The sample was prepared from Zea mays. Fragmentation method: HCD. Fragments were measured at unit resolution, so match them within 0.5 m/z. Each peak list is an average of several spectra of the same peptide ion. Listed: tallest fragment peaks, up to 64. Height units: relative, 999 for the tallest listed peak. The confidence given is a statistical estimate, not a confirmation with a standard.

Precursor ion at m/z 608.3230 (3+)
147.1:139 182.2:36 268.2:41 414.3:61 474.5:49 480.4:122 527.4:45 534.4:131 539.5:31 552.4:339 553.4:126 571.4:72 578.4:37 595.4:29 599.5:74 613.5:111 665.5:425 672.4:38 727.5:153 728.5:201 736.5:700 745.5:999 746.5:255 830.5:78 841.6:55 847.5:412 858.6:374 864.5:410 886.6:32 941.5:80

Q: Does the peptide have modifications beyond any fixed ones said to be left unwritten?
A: Nope.

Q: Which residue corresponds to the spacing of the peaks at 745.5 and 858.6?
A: With a residue mass of 113.1, leucine or isoleucine (L/I) matches the gap of 113.1.

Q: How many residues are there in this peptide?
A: 17 residues.

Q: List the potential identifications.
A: KAGTVSSNITQAIEEFK, 0.99

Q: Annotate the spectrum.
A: 147.1 = y1, 182.2 = b2-H2O, 474.5 = y8-H2O^2, 480.4 = b10^2, 527.4 = b6-NH3, 534.4 = y4-H2O, 552.4 = y4, 553.4 = y4 isotope, 613.5 = b7-H2O, 665.5 = y5, 727.5 = b8-H2O, 728.5 = b8-NH3, 736.5 = y6, 745.5 = b8, 746.5 = b8 isotope, 841.6 = b9-NH3, 847.5 = y7-NH3 or y16^2, 858.6 = b9, 864.5 = y7, 941.5 = b10-H2O

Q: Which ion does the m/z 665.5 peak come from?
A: At m/z 665.5 the ion is y5, which denotes the last 5 residues (IEEFK), charge 1+.

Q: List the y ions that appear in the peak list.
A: y1, y4, y5, y6 and y7.

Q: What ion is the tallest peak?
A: m/z: 745.5 | Ion: b8 | Description: the first 8 residues (KAGTVSSN), charge 1+